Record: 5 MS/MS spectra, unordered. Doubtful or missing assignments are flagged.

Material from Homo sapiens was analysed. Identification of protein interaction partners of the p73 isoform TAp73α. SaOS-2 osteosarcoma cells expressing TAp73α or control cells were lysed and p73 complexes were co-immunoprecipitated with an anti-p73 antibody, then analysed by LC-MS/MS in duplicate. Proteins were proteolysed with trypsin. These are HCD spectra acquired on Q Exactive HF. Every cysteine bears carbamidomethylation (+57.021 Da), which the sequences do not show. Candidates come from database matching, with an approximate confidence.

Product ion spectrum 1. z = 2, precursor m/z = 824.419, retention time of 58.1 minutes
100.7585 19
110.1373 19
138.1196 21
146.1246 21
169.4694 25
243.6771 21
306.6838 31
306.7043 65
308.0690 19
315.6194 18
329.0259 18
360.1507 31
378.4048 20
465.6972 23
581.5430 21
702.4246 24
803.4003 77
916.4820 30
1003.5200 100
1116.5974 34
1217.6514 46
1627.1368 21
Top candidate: SSNAATISIGGSGELQR
Est. probability: 0.90
Alternatives: none in contention
Explained intensity: 45%
Organism: Homo sapiens
Identified fragments:
100.7585 19 unassigned
110.1373 19 unassigned
138.1196 21 unassigned
146.1246 21 unassigned
169.4694 25 unassigned
243.6771 21 unassigned
306.6838 31 unassigned
306.7043 65 unassigned
308.0690 19 unassigned
315.6194 18 unassigned
329.0259 18 unassigned
360.1507 31 b4
378.4048 20 unassigned
465.6972 23 unassigned
581.5430 21 unassigned
702.4246 24 unassigned
803.4003 77 y8
916.4820 30 y9
1003.5200 100 y10
1116.5974 34 y11
1217.6514 46 y12
1627.1368 21 unassigned

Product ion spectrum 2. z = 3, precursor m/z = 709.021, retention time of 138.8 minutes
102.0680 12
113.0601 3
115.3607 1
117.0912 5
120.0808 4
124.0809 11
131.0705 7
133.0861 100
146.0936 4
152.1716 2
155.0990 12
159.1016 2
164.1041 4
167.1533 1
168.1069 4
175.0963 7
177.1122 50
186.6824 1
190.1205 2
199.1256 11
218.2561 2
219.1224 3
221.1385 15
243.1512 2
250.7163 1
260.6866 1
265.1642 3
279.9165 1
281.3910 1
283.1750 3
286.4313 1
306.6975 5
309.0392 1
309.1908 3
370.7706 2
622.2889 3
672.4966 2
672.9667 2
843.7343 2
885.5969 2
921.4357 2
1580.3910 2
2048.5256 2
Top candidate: ALAAALATAQEYSEISMEQK
Est. probability: 0.60
Alternatives: none in contention
Identified fragments:
102.0680 12 unassigned
113.0601 3 unassigned
115.3607 1 unassigned
117.0912 5 unassigned
120.0808 4 unassigned
124.0809 11 unassigned
131.0705 7 unassigned
133.0861 100 unassigned
146.0936 4 unassigned
152.1716 2 unassigned
155.0990 12 unassigned
159.1016 2 unassigned
164.1041 4 unassigned
167.1533 1 unassigned
168.1069 4 unassigned
175.0963 7 unassigned
177.1122 50 unassigned
186.6824 1 unassigned
190.1205 2 unassigned
199.1256 11 unassigned
218.2561 2 unassigned
219.1224 3 unassigned
221.1385 15 unassigned
243.1512 2 unassigned
250.7163 1 unassigned
260.6866 1 unassigned
265.1642 3 unassigned
279.9165 1 unassigned
281.3910 1 unassigned
283.1750 3 unassigned
286.4313 1 unassigned
306.6975 5 unassigned
309.0392 1 unassigned
309.1908 3 b4-H2O
370.7706 2 unassigned
622.2889 3 y5
672.4966 2 unassigned
672.9667 2 unassigned
843.7343 2 unassigned
885.5969 2 unassigned
921.4357 2 unassigned
1580.3910 2 unassigned
2048.5256 2 unassigned

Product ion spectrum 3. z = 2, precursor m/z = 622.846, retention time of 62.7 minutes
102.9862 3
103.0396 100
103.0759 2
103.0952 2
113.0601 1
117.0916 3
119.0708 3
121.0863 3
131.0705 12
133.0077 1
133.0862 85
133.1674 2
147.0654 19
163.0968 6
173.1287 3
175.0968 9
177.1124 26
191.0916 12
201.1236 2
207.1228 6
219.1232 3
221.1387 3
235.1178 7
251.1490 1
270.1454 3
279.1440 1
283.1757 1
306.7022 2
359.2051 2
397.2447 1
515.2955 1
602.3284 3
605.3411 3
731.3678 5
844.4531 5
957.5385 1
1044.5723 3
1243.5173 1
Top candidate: SISSQQPEKIK
Est. probability: 0.60
Alternatives: none in contention
Identified fragments:
102.9862 3 unassigned
103.0396 100 unassigned
103.0759 2 unassigned
103.0952 2 unassigned
113.0601 1 unassigned
117.0916 3 unassigned
119.0708 3 unassigned
121.0863 3 unassigned
131.0705 12 unassigned
133.0077 1 unassigned
133.0862 85 unassigned
133.1674 2 unassigned
147.0654 19 unassigned
163.0968 6 unassigned
173.1287 3 a2
175.0968 9 unassigned
177.1124 26 unassigned
191.0916 12 unassigned
201.1236 2 b2
207.1228 6 unassigned
219.1232 3 unassigned
221.1387 3 unassigned
235.1178 7 unassigned
251.1490 1 unassigned
270.1454 3 b3-H2O
279.1440 1 unassigned
283.1757 1 unassigned
306.7022 2 unassigned
359.2051 2 unassigned
397.2447 1 unassigned
515.2955 1 unassigned
602.3284 3 unassigned
605.3411 3 unassigned
731.3678 5 unassigned
844.4531 5 unassigned
957.5385 1 y8
1044.5723 3 y9
1243.5173 1 unassigned

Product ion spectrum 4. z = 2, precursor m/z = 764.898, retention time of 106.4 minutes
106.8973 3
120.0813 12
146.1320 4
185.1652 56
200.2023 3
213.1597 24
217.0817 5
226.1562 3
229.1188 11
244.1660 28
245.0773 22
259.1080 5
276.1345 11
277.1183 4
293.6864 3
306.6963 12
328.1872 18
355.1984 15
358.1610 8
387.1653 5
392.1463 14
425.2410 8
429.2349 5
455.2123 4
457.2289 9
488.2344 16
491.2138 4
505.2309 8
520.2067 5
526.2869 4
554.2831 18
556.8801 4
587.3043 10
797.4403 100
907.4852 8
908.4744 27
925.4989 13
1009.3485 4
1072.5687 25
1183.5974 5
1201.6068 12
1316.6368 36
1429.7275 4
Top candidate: VLDANKMAAPSQQR
Est. probability: 0.60
Alternatives: none in contention
Identified fragments:
106.8973 3 unassigned
120.0813 12 unassigned
146.1320 4 unassigned
185.1652 56 a2
200.2023 3 unassigned
213.1597 24 b2
217.0817 5 unassigned
226.1562 3 unassigned
229.1188 11 unassigned
244.1660 28 unassigned
245.0773 22 unassigned
259.1080 5 unassigned
276.1345 11 unassigned
277.1183 4 unassigned
293.6864 3 unassigned
306.6963 12 unassigned
328.1872 18 b3
355.1984 15 unassigned
358.1610 8 unassigned
387.1653 5 unassigned
392.1463 14 unassigned
425.2410 8 unassigned
429.2349 5 unassigned
455.2123 4 unassigned
457.2289 9 unassigned
488.2344 16 unassigned
491.2138 4 unassigned
505.2309 8 unassigned
520.2067 5 unassigned
526.2869 4 unassigned
554.2831 18 unassigned
556.8801 4 unassigned
587.3043 10 unassigned
797.4403 100 unassigned
907.4852 8 unassigned
908.4744 27 unassigned
925.4989 13 unassigned
1009.3485 4 unassigned
1072.5687 25 unassigned
1183.5974 5 y11-H2O
1201.6068 12 y11
1316.6368 36 y12
1429.7275 4 y13

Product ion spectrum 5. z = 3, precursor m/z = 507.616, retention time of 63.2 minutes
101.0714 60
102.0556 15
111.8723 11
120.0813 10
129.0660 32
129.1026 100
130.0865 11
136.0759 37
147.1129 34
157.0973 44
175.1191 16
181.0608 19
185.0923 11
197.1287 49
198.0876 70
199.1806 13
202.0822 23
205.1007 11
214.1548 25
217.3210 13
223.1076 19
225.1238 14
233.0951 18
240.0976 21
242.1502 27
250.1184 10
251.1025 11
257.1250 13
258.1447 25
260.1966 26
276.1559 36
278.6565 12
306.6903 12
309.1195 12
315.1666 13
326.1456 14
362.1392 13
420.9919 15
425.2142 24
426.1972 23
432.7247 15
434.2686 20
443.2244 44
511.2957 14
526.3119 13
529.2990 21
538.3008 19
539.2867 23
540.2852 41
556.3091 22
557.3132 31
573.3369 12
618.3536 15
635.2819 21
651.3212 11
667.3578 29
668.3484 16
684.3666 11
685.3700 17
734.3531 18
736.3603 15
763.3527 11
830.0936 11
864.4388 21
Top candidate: GVEPSPSPIKPGDIK
Est. probability: 0.95
Alternatives: none in contention
Explained intensity: 24%
Organism: Homo sapiens
Identified fragments:
101.0714 60 unassigned
102.0556 15 E immonium
111.8723 11 unassigned
120.0813 10 unassigned
129.0660 32 unassigned
129.1026 100 a2
130.0865 11 y1-NH3
136.0759 37 unassigned
147.1129 34 y1
157.0973 44 b2
175.1191 16 unassigned
181.0608 19 unassigned
185.0923 11 unassigned
197.1287 49 unassigned
198.0876 70 unassigned
199.1806 13 unassigned
202.0822 23 unassigned
205.1007 11 unassigned
214.1548 25 unassigned
217.3210 13 unassigned
223.1076 19 unassigned
225.1238 14 unassigned
233.0951 18 unassigned
240.0976 21 unassigned
242.1502 27 unassigned
250.1184 10 unassigned
251.1025 11 unassigned
257.1250 13 unassigned
258.1447 25 a3
260.1966 26 y2
276.1559 36 unassigned
278.6565 12 unassigned
306.6903 12 unassigned
309.1195 12 unassigned
315.1666 13 unassigned
326.1456 14 unassigned
362.1392 13 unassigned
420.9919 15 unassigned
425.2142 24 unassigned
426.1972 23 unassigned
432.7247 15 unassigned
434.2686 20 y8^2+
443.2244 44 unassigned
511.2957 14 unassigned
526.3119 13 y10^2+
529.2990 21 y5
538.3008 19 unassigned
539.2867 23 unassigned
540.2852 41 unassigned
556.3091 22 unassigned
557.3132 31 unassigned
573.3369 12 unassigned
618.3536 15 y12^2+
635.2819 21 unassigned
651.3212 11 unassigned
667.3578 29 unassigned
668.3484 16 unassigned
684.3666 11 unassigned
685.3700 17 unassigned
734.3531 18 unassigned
736.3603 15 unassigned
763.3527 11 unassigned
830.0936 11 unassigned
864.4388 21 b9